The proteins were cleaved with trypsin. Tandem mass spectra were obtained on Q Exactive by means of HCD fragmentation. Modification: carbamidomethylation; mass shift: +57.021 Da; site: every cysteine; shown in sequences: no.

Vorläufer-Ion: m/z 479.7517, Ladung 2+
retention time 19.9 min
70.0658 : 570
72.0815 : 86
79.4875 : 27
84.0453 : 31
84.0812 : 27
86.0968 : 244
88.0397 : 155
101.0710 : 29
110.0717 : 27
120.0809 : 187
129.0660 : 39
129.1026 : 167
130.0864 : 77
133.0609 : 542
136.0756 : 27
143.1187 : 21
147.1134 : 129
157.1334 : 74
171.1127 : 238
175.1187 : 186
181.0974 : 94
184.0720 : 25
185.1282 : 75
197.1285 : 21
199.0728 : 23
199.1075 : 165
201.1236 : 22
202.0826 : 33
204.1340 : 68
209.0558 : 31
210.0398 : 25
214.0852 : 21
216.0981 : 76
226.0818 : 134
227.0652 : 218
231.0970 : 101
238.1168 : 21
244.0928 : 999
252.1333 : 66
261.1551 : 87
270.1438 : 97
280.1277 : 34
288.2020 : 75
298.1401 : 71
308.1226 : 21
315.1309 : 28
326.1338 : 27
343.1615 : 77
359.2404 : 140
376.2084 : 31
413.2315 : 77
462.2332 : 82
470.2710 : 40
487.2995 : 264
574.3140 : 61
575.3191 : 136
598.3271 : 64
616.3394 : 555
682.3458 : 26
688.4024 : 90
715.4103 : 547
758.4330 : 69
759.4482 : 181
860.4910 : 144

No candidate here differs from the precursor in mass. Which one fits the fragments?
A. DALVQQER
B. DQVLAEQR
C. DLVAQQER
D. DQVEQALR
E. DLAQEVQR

Option D: DQVEQALR.

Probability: 99%
Identified fragments: 72.0815 imm(V) | 84.0453 imm(E-H2O) | 86.0968 imm(L/I) | 88.0397 a1 | 101.0710 imm(Q) | 157.1334 AL-CO internal | 175.1187 y1 | 185.1282 AL internal | 216.0981 a2 | 226.0818 b2-H2O | 227.0652 b2-NH3 | 244.0928 b2 | 288.2020 y2 | 326.1338 b3-NH3 | 343.1615 b3 | 359.2404 y3 | 413.2315 y7-H2O++ | 470.2710 y4-NH3 | 487.2995 y4 | 598.3271 y5-H2O | 616.3394 y5 | 715.4103 y6